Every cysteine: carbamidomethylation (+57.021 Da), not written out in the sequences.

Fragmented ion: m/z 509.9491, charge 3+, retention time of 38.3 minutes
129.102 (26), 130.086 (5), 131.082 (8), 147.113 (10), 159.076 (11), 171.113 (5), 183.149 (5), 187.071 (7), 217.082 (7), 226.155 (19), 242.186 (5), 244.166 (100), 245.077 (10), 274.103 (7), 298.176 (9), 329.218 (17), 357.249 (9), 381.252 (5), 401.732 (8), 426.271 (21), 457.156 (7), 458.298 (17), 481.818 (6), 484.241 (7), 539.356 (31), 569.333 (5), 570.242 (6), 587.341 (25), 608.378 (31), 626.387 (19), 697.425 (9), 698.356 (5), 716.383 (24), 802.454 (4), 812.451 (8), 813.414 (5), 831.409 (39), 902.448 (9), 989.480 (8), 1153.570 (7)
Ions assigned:
129.102  y1-H2O
130.086  y1-NH3
131.082  internal SA-CO
147.113  y1
159.076  internal SA
187.071  internal AD
217.082  internal DE-CO
226.155  y2-H2O
242.186  b2
244.166  y2
245.077  internal DE
274.103  internal SAD
298.176  internal ISP
329.218  b3
357.249  y3
426.271  b4
458.298  y4
484.241  internal PLSAD
539.356  b5
569.333  y5-H2O
587.341  y5
608.378  b6-H2O
626.387  b6
697.425  b7
716.383  y6
812.451  b8
831.409  y7
902.448  y8
989.480  y9
1153.570  b11-H2O
Ranking: {"KISPLSADEETIPK": "99%"}
Modifications: none | Formula: C67H114N16O24 | Calculated monoisotopic mass: 1526.8192 Da | Bonds covered: 12 of 13 | Protein: T-complex protein 10A homolog 1 (TCP10L, Q8TDR4) | Protein positions: 128-141 | Stretches of unproven order: K1-I2

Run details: Biological source: Homo sapiens. Frag. method: HCD.